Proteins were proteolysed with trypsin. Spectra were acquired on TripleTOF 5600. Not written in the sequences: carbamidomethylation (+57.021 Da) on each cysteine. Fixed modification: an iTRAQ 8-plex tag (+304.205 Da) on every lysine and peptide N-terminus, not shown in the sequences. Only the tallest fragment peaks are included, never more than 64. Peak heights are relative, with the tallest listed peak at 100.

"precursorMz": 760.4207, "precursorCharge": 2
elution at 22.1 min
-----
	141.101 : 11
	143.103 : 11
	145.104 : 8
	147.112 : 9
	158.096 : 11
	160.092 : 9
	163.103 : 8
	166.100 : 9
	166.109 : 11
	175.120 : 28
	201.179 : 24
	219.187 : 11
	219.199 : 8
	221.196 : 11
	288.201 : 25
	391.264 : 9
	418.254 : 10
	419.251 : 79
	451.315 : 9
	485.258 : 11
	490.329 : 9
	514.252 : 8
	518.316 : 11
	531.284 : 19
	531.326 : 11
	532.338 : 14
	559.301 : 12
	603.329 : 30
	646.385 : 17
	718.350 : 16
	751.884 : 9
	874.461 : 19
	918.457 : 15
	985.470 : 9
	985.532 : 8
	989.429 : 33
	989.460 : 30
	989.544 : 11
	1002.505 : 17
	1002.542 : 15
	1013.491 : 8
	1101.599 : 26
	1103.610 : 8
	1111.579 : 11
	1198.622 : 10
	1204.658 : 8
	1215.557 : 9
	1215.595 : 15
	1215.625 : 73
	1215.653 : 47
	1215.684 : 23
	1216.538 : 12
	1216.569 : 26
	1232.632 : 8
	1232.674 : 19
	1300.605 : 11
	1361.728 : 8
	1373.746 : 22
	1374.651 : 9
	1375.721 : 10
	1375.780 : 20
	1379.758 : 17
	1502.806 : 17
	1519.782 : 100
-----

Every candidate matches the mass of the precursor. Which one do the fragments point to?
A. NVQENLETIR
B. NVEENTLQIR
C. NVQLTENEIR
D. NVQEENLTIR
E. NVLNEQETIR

C (NVQLTENEIR).

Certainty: 0.99
Peak annotations: 175.120 y1; 288.201 y2; 391.264 a1; 419.251 b1; 490.329 a2; 514.252 y4-NH3; 518.316 b2; 531.284 y4; 646.385 b3; 874.461 y7; 985.470 y8-NH3; 989.544 b6; 1002.505 y8; 1101.599 y9; 1103.610 b7; 1215.625 b8-NH3; 1232.632 b8